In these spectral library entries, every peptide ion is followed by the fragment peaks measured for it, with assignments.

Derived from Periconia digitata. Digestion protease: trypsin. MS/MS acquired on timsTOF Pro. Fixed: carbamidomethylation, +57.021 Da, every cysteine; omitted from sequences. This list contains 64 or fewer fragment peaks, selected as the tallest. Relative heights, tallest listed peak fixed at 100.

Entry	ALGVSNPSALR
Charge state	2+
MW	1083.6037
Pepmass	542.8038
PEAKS
(211.821 1.3) / (220.112 1.7) / (242.153 3.5) / (313.219 6.1) [a_4] / (323.169 1.5) /
(325.194 1.3) / (334.149 1.3) / (341.211 5.2) [b_4] / (346.462 1.4) / (382.164 1.9) /
(384.169 2.8) / (397.256 1.4) / (413.239 3.8) / (425.226 2.8) / (428.248 2.0) [b_5] /
(430.298 1.2) / (442.266 2.4) / (446.269 1.7) [y_4] / (478.255 2.0) / (483.767 1.5) /
(491.277 1.3) / (510.263 1.2) / (512.277 5.3) / (520.783 2.6) / (524.273 2.2) [b_6-H2O] /
(525.305 6.1) [y_5-H2O] / (530.368 1.3) / (582.286 1.3) / (594.352 1.8) / (611.289 1.5) /
(613.296 1.4) / (636.319 2.0) / (640.346 2.4) / (644.422 4.1) / (657.360 25.5) [y_6] /
(664.264 1.2) / (708.343 1.3) / (727.376 3.2) / (740.385 1.6) / (740.464 13.9) /
(744.393 95.4) [y_7] / (755.359 3.4) / (769.413 1.6) / (779.405 3.1) [b_9-H2O] / (805.443 1.5) /
(807.446 1.8) / (811.427 1.2) / (822.479 1.4) / (826.438 2.9) [y_8-NH3] / (840.448 1.4) /
(843.460 16.5) [y_8] / (852.497 1.3) / (856.431 1.5) / (869.506 7.9) / (882.477 8.8) [y_9-H2O] /
(900.482 100.0) [y_9] / (901.816 1.9) / (939.579 2.3) / (984.550 11.8) / (993.512 2.1) /
(1014.564 7.3) / (1069.493 1.9) / (1282.594 2.7) / (1486.416 4.2)
END
Conf.: 99%

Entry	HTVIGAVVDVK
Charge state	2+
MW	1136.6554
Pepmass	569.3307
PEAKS
(239.111 2.2) [b_2] / (338.181 3.2) [b_3] / (384.223 1.2) / (389.233 2.1) [b_8++] / (433.256 1.5) [b_4-H2O] /
(442.227 3.1) / (451.265 3.9) [b_4] / (460.269 2.5) [y_4] / (508.290 1.7) [b_5] / (523.311 1.2) /
(535.293 1.2) / (551.321 2.6) / (555.306 2.8) / (559.336 3.1) [y_5] / (579.320 7.0) [b_6] /
(581.320 1.0) / (585.330 1.1) / (587.296 1.4) / (654.377 1.7) / (660.378 7.1) [b_7-H2O] /
(678.386 11.1) [b_7] / (687.397 8.0) [y_7] / (723.398 1.6) / (755.417 1.4) / (759.447 2.9) [b_8-H2O] /
(777.459 3.8) [b_8] / (800.480 21.6) [y_8] / (874.471 10.3) [b_9-H2O] / (892.483 19.9) [b_9] / (895.418 1.1) /
(899.548 26.0) [y_9] / (973.537 3.8) [b_10-H2O] / (982.579 1.2) [y_10-H2O] / (991.557 3.5) [b_10] / (1000.601 22.1) [y_10] /
(1010.583 5.4) / (1076.638 1.3) / (1119.644 74.7) / (1137.654 100.0) [precursor] / (1142.229 1.1) /
(1377.814 1.5)
END
Conf.: 99%

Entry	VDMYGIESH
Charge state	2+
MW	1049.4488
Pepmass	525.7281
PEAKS
(215.099 4.2) [b_2] / (243.107 9.0) [y_2] / (330.161 1.9) [internal IES] / (346.136 6.0) [b_3] / (352.129 3.5) [internal MYG] /
(354.136 3.4) [y_3-H2O] / (356.140 2.0) / (372.153 11.6) [y_3] / (380.121 2.2) / (390.197 2.8) /
(410.164 2.4) / (437.165 2.1) / (463.197 2.9) / (465.204 3.6) / (468.735 2.1) /
(476.207 2.4) / (479.190 2.1) / (481.209 3.9) / (485.229 11.5) [y_4] / (507.227 1.9) /
(516.210 3.1) / (521.161 2.1) / (542.252 85.6) [y_5] / (547.271 10.5) / (555.254 3.5) /
(577.265 2.6) / (594.251 2.1) / (595.279 9.2) / (605.282 3.5) / (627.552 2.1) /
(646.338 16.2) / (665.220 2.3) / (669.292 2.5) / (677.400 4.6) / (681.308 2.5) /
(687.300 10.5) [y_6-H2O] / (697.283 2.3) / (705.314 100.0) [y_6] / (705.557 2.0) / (710.216 2.3) /
(710.302 37.4) / (717.304 2.8) / (777.377 8.2) / (780.366 2.1) / (790.336 2.0) [b_7-H2O] /
(791.352 3.8) / (797.315 2.5) / (800.482 3.0) / (806.354 5.4) / (808.464 2.8) /
(818.331 2.1) [y_7-H2O] / (822.436 2.2) / (823.391 93.0) / (825.396 4.0) / (836.358 54.7) [y_7] /
(871.442 2.4) / (896.489 2.2) / (916.381 2.4) / (933.370 3.8) [y_8-H2O] / (936.463 16.0) /
(951.381 73.7) [y_8] / (1050.458 2.5) / (1065.482 2.2) / (1096.534 1.9)
END
Conf.: 99%

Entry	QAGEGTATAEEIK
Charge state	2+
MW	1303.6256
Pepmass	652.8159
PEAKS
(368.150 1.4) [b_4-H2O] / (386.162 2.1) [b_4] / (400.213 1.7) / (447.247 1.4) / (455.225 1.8) /
(481.196 2.1) / (488.231 1.7) / (499.207 1.6) / (502.207 1.3) / (509.197 2.6) /
(518.286 3.9) / (529.259 1.4) / (544.258 4.9) [y_11-H2O++] / (545.276 2.8) / (551.250 1.2) /
(554.289 1.6) / (562.295 1.3) / (570.276 3.8) / (580.226 2.2) / (589.309 5.1) [y_5] /
(600.289 4.2) / (617.359 5.0) / (622.766 1.5) / (626.290 6.2) / (631.254 2.1) /
(635.294 5.8) / (644.309 3.1) [precursor-NH3++] / (681.280 1.8) / (690.359 13.9) [y_6] / (704.385 14.4) /
(717.305 1.6) / (743.400 1.8) / (752.350 2.4) / (761.398 16.4) [y_7] / (773.354 2.2) /
(833.429 17.4) / (857.445 1.7) / (862.437 3.0) [y_8] / (887.485 1.4) / (898.370 2.2) [b_10-H2O] /
(904.350 1.3) / (904.470 26.5) / (919.465 16.4) [y_9] / (961.351 1.2) / (973.455 1.4) /
(1014.501 2.3) / (1027.421 2.6) [b_11-H2O] / (1032.517 3.5) / (1045.434 1.5) [b_11] / (1048.511 2.0) [y_10] /
(1053.416 5.9) / (1087.534 2.3) / (1089.547 15.1) / (1105.524 15.4) [y_11] / (1173.562 1.5) /
(1176.563 4.2) [y_12] / (1190.596 19.2) / (1192.604 4.7) / (1200.587 1.7) / (1241.482 3.8) /
(1243.521 3.7) / (1268.577 13.6) / (1286.612 100.0) / (1304.624 95.4) [precursor]
END
Conf.: 99%